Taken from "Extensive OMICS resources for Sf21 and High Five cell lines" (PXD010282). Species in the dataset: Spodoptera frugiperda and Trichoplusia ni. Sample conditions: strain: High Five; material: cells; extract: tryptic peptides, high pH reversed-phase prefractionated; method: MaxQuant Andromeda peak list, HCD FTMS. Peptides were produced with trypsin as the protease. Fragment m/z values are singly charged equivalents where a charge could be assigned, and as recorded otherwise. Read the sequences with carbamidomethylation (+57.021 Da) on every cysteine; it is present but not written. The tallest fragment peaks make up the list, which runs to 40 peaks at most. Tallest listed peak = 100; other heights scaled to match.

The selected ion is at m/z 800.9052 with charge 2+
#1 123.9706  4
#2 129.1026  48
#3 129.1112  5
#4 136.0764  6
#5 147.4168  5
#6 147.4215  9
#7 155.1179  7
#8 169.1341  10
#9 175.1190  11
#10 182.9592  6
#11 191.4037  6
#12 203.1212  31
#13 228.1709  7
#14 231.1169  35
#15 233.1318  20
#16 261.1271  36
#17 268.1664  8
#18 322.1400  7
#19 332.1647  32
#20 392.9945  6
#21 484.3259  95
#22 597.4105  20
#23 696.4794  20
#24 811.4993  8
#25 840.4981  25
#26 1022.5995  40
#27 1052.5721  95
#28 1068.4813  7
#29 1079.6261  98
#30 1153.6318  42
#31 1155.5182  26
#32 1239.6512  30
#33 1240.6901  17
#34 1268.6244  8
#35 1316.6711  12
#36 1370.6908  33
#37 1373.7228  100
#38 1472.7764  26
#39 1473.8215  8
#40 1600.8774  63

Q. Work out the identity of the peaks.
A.
175.1190	y1 +R
484.3259	y4 +PVI
597.4105	y5 +I
696.4794	y6 +V
811.4993	y7 +D
1022.5995	y9 +PN
1079.6261	y10 +G
1239.6512	y11 +C
1370.6908	y12 +M
231.1169	b2 +VM
203.1212	a2

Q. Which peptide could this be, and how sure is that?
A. VMMCGPNDVIPVIR [high]

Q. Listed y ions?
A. y1, y4, y5, y6, y7, y9, y10, y11 and y12.

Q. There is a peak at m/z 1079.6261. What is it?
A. The peak at m/z 1079.6261 is y10: the last 10 residues (GPNDVIPVIR), charge 1+.

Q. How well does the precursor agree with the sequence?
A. Error +1.4 ppm vs. calculated m/z 800.9040.